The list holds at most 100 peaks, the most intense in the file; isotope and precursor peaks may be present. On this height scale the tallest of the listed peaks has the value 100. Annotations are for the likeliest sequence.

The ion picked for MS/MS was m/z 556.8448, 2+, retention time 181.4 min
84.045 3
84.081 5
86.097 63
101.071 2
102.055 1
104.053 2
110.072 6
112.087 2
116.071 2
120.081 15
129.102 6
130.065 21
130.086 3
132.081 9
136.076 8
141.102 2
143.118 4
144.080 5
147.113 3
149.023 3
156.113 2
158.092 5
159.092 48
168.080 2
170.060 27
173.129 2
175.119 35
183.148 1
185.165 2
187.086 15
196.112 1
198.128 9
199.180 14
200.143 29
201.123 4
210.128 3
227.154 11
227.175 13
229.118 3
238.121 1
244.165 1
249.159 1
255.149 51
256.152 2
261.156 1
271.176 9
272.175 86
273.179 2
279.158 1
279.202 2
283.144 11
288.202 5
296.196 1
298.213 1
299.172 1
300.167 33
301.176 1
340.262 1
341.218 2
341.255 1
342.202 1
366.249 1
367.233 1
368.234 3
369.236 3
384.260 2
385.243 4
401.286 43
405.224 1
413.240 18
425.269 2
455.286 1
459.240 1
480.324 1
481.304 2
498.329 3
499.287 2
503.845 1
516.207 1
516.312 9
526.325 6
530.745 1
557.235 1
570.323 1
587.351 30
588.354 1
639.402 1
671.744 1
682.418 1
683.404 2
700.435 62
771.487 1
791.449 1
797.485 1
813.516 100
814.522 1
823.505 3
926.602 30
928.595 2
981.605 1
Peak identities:
m/z 175.119: y1 +R
m/z 288.202: y2 +L
m/z 401.286: y3 +I
m/z 516.312: y4 +D
m/z 587.351: y5 +A
m/z 700.435: y6 +L
m/z 813.516: y7 +I
m/z 926.602: y8 +L
m/z 300.167: b2 +WL
m/z 158.092: y1-NH3
m/z 271.176: y2-NH3
m/z 384.260: y3-NH3
m/z 499.287: y4-NH3
m/z 570.323: y5-NH3
m/z 682.418: y6-H2O
m/z 683.404: y6-NH3
m/z 455.286: y8-NH3^2
m/z 272.175: a2
m/z 199.180: internal LI-CO
m/z 201.123: internal DI-CO
m/z 227.175: internal LI
m/z 229.118: internal DI
m/z 298.213: internal ILA
m/z 342.202: internal DIL
m/z 413.240: internal ILAD
m/z 86.097: imm L/I
m/z 112.087: imm R-NH3
m/z 159.092: imm W
m/z 273.179: a2 13C
m/z 588.354: y5 13C
m/z 814.522: y7 13C
Peptide matches:
1. WLILADILR | 99%
PTMs: none | Intensity explained: 66% | Cleavages seen: 8 of 8 | Source protein: Putative nadh-ubiquinone oxidoreductase 1, chain (G4VRD9) | Observed mass: 1111.675 Da | Residues the ladder does not order: none

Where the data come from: The sample under study is from Schistosoma mansoni. The sample: material: male head; time: adult, 45 days after mouse infection; sex: male. Protease: trypsin.